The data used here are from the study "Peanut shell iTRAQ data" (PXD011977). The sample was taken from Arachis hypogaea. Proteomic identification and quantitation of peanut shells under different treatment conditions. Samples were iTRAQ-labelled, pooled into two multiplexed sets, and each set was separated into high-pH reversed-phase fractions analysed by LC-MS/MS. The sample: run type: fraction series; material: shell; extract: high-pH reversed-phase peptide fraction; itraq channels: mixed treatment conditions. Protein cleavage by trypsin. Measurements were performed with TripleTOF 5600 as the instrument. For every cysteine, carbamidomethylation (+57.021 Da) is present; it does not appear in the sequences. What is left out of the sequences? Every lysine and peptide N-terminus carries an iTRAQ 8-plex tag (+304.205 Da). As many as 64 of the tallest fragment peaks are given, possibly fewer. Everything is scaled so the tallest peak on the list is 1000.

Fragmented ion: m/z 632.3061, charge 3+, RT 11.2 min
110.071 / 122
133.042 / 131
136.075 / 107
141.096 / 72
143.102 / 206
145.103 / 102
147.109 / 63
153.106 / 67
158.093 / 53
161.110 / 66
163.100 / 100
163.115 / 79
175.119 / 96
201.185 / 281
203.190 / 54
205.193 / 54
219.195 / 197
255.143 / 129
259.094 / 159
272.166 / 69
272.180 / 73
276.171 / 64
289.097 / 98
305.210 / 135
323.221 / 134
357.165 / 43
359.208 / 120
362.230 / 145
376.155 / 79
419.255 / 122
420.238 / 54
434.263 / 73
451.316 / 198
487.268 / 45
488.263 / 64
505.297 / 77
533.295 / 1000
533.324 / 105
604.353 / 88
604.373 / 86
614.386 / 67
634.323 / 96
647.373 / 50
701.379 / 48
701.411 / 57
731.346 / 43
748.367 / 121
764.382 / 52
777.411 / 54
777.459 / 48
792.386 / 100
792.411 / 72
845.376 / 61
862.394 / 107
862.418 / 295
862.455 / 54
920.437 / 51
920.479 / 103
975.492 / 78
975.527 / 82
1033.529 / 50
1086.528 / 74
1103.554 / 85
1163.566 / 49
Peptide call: GGNVCQINNFQSPR (0.99)
Mods: only the fixed ones; Theoretical neutral mass: 1893.9422 Da; Mass error: -24.1 ppm; Source protein: Subtilisin-like protease (Ahy_A04g017838, A0A445DC98); Residues: 174-187; Organism: Arachis hypogaea; Precursor neutral mass: 1893.896 Da
Peak assignments: 133.04 (Imm-C(cam)); 158.09 (y1-NH3); 175.12 (y1); 255.14 (y2-NH3); 272.17 (y2); 289.10 (internal CQ); 305.21 (cleaved tag); 359.21 (y3); 362.23 (b1); 419.26 (b2); 487.27 (y4); 488.26 (y8²⁺); 505.30 (a3); 533.30 (b3); 634.32 (y5); 731.35 (y6-NH3); 748.37 (y6); 792.39 (b5); 845.38 (y7-NH3); 862.42 (y7); 920.44 (b6); 975.49 (y8); 1033.53 (b7); 1086.53 (y9-NH3); 1103.55 (y9)